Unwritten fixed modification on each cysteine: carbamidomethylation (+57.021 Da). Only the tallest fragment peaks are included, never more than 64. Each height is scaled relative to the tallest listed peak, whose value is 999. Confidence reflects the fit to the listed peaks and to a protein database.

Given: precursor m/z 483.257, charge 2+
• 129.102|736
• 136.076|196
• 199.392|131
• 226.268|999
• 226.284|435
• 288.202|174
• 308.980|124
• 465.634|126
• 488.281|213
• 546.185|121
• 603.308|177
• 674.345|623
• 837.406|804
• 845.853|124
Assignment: KYADAELR
Match probability: 99%
Also possible: none found
Molecular formula: C42H68N12O14
Calculated monoisotopic mass: 964.4978 Da
Share of listed intensity explained: 44%
Bonds covered: 5 of 7
From protein: Suppressor of forked domain-containing protein (CHLRE_16g670300v5, A0A2K3CUA0)
Position in protein: 92-99
Neutral mass: 964.499 Da
Fragment matches:
837.41 y7
674.35 y6
488.28 y4
136.08 immonium Y
603.31 y5
288.20 y2

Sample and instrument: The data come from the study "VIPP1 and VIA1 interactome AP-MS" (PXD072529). Organisms in this study: Synechocystis sp. PCC 6803 and Chlamydomonas reinhardtii. The study identifies interaction partners of the chloroplast protein VIA1 and the thylakoid remodelling factor VIPP1, using FLAG and anti-VIPP1 co-immunoprecipitation with mass spectrometry in Chlamydomonas reinhardtii under standard and high light, in wild type and via1 backgrounds, with bead-only or untagged controls. A FLAG IP of a tagged VIA1 ortholog in Synechocystis sp. PCC 6803 tests conservation. Sample conditions: extract: co-immunoprecipitation eluate, in-gel trypsin digest. Protein digestion was performed with trypsin. Fragmentation mode: HCD.